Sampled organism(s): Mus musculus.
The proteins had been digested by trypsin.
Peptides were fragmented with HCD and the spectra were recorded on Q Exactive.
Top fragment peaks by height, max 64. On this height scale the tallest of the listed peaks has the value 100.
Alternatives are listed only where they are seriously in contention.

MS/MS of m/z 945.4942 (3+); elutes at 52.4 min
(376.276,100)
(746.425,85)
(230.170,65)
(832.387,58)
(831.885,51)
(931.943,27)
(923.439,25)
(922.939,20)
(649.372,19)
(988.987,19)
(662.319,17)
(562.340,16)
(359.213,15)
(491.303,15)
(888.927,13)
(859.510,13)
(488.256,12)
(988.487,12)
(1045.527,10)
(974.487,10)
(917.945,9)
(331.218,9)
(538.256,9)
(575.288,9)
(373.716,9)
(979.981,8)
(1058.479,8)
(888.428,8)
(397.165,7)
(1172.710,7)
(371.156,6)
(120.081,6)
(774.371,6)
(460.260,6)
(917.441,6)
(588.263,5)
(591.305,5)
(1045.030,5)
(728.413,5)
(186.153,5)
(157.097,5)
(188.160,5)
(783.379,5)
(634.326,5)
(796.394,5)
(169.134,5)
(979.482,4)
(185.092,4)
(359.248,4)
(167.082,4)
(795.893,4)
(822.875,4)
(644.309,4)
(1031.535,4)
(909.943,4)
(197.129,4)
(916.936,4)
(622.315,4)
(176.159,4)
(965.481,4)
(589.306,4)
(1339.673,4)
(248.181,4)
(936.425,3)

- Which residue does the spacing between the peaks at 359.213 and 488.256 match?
  The separation is 129.043, consistent with glutamate (E) at residue mass 129.043.

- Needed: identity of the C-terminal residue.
  Lysine, i.e. K.

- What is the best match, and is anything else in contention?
  (+229.16)-EESSPC(+57.02)RPVFEDLSLLPSADK(+229.16)
ID confidence: 0.99

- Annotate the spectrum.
  imm. F 120.081
SP-CO internal 157.097
SP-H2O internal 167.082
PV-CO internal 169.134
SP internal 185.092
PV internal 197.129
whole tag 230.170
a(1)+ 331.218
b(1)+ 359.213
y(1)-NH3+ 359.248
PSAD internal 371.156
y(5)++ 373.716
y(1)+ 376.276
a(2)+ 460.260
b(2)+ 488.256
y(2)+ 491.303
b(7)++ 538.256
y(3)+ 562.340
b(3)+ 575.288
PVFED internal 588.263
a(4)+ 634.326
b(4)-H2O+ 644.309
y(4)+ 649.372
b(4)+ 662.319
y(5)-H2O+ 728.413
y(5)+ 746.425
b(11)++ 774.371
b(12)-H2O++ 822.875
b(12)++ 831.885
b(12)++ isotope 832.387
y(6)+ 859.510
b(13)++ 888.428
b(13)++ isotope 888.927
b(14)-H2O++ 922.939
b(14)-NH3++ 923.439
b(14)++ 931.943
b(15)-H2O++ 979.482
b(15)-NH3++ 979.981
b(15)++ 988.487
b(15)++ isotope 988.987
b(16)++ 1045.030
b(16)++ isotope 1045.527
b(7)-NH3+ 1058.479
y(9)+ 1172.710